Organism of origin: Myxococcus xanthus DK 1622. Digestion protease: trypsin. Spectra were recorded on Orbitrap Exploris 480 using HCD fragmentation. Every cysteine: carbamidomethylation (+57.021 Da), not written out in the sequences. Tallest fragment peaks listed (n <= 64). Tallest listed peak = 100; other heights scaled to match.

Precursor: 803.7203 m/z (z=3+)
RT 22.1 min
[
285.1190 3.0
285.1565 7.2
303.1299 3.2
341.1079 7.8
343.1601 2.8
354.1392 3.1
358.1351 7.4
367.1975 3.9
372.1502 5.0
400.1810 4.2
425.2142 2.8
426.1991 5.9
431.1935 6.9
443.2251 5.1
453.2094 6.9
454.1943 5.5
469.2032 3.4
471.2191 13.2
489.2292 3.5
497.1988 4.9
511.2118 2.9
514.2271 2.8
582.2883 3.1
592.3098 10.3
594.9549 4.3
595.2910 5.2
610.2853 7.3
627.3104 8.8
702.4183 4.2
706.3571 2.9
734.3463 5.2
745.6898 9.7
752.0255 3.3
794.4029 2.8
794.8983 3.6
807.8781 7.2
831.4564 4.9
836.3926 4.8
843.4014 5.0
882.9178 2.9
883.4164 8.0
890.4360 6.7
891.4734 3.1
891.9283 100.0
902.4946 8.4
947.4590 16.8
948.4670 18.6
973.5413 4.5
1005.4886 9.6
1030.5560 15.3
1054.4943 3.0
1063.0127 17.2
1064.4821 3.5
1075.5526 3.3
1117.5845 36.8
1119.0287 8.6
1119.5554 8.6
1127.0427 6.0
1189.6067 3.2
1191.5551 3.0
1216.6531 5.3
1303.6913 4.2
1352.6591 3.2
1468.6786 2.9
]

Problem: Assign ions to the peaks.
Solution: 367.1975 [y3+ +GYK], 592.3098 [y5+ +PQ], 706.3571 [y6+ +N], 890.4360 [y8+ +PS], 947.4590 [y9+ +G], 1075.5526 [y10+ +K], 1189.6067 [y11+ +N], 1352.6591 [y12+ +Y], 734.3463 [y13++ +D], 807.8781 [y14++ +F], 843.4014 [y15++ +A], 891.9283 [y16++ +P], 948.4670 [y17++ +L], 1005.4886 [y18++ +N], 1063.0127 [y19++ +D], 1127.0427 [y20++ +Q], 285.1565 [b3+ +GVQ], 400.1810 [b4+ +D], 514.2271 [b5+ +N], 627.3104 [b6+ +L], 882.9178 [y16-H2O++], 883.4164 [y16-NH3++], 1054.4943 [y19-NH3++], 497.1988 [b5-NH3+], 610.2853 [b6-NH3+], 343.1601 [internal VQD], 358.1351 [internal QDN], 431.1935 [internal PAFD], 471.2191 [internal QDNL]

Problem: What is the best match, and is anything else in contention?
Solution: GVQDNLPAFDYNKGPSNPQGYK, probability 99%

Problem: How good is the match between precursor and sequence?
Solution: Computed m/z 803.7205, giving -0.3 ppm error.

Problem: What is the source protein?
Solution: Molybdopterin oxidoreductase, iron-sulfur binding subunit (MXAN_6079, Q1CZF9), residues 798 to 819.

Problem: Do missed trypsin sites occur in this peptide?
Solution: The chain stayed uncut after K13, which makes 1.

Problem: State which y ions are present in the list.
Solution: y3, y5, y6, y8, y9, y10, y11, y12, y13, y14, y15, y16, y17, y18, y19 and y20.